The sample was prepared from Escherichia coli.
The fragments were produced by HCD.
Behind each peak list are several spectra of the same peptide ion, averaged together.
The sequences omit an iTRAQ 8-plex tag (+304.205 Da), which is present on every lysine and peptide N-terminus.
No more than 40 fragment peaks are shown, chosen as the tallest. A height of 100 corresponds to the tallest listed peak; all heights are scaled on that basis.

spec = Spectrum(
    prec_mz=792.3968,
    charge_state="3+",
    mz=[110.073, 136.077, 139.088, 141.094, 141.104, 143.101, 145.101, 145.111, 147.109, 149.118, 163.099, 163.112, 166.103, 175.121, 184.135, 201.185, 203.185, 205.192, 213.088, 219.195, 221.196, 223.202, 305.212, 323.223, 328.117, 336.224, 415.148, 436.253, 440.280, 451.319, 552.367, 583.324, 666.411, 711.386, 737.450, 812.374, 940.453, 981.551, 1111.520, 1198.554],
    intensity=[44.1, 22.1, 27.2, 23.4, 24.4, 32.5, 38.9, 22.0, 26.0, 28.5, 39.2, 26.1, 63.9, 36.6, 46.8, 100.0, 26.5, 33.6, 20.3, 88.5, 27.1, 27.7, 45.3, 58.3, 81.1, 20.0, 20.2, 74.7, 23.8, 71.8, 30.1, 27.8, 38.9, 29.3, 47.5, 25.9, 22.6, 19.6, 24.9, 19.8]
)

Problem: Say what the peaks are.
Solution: y1 +K (451.32), y2 +T (552.37), y3 +N (666.41), y4 +A (737.45), b1 +M (436.25), b2 +F (583.32), b4 +GA (711.39), b6 +ND (940.45), b8 +GN (1111.52), b9 +S (1198.55), int(PDD) (328.12), int(SPDD) (415.15), whole tag (305.21)

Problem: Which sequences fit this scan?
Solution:
  MFGANDGNSPDDIANTK [99%]

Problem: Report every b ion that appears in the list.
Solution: b1, b2, b4, b6, b8 and b9.

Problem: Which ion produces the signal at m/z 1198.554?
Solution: The peak at m/z 1198.554 comes from b9, that is, the first 9 residues (MFGANDGNS), charge 1+.

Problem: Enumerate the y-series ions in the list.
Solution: y1, y2, y3 and y4.

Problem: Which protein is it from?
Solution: Probable dimethyl sulfoxide reductase chain YnfF (ynfF, P77783), residues 206 to 222.